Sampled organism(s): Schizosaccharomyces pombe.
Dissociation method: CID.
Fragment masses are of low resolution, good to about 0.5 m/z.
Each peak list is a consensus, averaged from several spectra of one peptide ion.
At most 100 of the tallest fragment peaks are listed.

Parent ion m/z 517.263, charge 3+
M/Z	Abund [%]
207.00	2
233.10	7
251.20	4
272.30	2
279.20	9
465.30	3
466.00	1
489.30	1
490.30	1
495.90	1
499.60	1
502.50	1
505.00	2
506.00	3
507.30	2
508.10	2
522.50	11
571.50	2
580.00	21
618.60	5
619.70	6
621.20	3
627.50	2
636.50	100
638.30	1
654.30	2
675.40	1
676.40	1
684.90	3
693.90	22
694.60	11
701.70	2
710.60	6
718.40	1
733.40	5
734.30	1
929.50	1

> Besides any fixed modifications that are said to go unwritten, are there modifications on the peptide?
No, there is none to report.

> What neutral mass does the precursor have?
M = (m/z − 1.00728) × 3 = 1548.767 Da.

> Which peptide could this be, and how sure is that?
YDIDNPVDETIKK
Probability correct: 99%

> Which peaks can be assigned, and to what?
251.20: a2 | 279.20: b2 | 465.30: y8^2 | 507.30: b4 | 522.50: y9^2 or b9-H2O^2 | 580.00: y10^2 | 618.60: y5 | 621.20: b5 | 627.50: y11-H2O^2 | 636.50: y11^2 | 684.90: y12-H2O^2 | 718.40: b6 | 733.40: y6 | 734.30: y6 13C

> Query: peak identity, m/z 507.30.
m/z 507.30 = b4; the first 4 residues (YDID), charge 1+.